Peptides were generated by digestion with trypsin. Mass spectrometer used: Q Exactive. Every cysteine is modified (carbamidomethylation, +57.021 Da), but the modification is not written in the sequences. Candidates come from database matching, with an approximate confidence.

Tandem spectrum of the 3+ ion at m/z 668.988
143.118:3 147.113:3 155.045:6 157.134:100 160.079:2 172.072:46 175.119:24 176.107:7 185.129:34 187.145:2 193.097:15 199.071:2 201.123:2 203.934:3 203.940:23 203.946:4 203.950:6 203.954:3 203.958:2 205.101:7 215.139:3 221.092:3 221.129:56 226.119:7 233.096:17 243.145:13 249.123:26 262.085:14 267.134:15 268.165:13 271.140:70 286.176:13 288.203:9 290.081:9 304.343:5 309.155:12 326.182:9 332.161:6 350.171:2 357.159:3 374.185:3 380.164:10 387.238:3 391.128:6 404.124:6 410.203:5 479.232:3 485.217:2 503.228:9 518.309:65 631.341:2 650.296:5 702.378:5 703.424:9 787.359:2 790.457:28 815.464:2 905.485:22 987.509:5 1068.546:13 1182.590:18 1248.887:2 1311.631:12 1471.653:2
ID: AITFTCENYDSGKPFVR (prob. 99%)
Mods: only the fixed ones
Elemental formula: C89H133N23O28S
Explained intensity: 57%
Backbone bonds with an ion: 11 of 16
Marked peaks:
157.13: a2
518.31: y4
221.13: internal TF-CO
185.13: b2
790.46: y7
249.12: internal TF
175.12: y1
905.49: y8
1182.59: y10
262.09: internal TC
286.18: b3
1068.55: y9
268.17: b3-H2O
1311.63: y11
703.42: y6
290.08: internal CE
391.13: internal TCE
332.16: internal TFT-H2O
404.12: internal CEN
215.14: internal IT
187.15: internal IT-CO
1471.65: y12
350.17: internal TFT